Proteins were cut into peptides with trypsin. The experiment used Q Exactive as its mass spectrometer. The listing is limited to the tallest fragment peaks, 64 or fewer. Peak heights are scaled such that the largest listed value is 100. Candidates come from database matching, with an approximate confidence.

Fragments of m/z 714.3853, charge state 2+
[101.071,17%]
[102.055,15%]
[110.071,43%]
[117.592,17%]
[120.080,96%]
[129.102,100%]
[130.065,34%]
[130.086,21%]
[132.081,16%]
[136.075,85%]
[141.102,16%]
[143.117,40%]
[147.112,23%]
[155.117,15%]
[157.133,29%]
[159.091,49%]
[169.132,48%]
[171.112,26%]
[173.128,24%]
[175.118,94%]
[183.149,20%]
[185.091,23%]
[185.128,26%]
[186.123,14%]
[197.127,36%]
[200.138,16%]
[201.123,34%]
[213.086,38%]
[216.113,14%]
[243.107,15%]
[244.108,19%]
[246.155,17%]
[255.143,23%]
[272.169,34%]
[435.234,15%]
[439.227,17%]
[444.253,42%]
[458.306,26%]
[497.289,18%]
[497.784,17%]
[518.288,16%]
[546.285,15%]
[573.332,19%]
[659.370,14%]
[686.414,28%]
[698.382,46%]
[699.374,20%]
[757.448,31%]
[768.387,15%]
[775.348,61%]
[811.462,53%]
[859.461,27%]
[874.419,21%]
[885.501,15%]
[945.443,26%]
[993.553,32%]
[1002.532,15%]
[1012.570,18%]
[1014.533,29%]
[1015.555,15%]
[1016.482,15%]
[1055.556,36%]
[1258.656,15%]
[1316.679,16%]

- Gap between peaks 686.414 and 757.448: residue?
  Here the gap is 71.034, a match for alanine (A) with its residue mass of 71.037.

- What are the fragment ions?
  y1 +R at 175.12; y2 +A at 246.16; y4 +LV at 458.31; y5 +D at 573.33; y6 +L at 686.41; y7 +A at 757.45; y8 +Q at 885.50; b2 +AV at 171.11; a2 at 143.12; a3 at 200.14; Imm-Q at 101.07; Imm-E at 102.06; Imm-W at 159.09

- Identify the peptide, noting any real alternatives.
  AVGWEQALDLVAR, probability 99%
Probably mixed in: ERVELAIISLAAVSEDTAPR [z=3] - y2 at 272.17; y4 at 444.25; b6 at 698.38; y7 at 775.35; b7 at 811.46; y8 at 874.42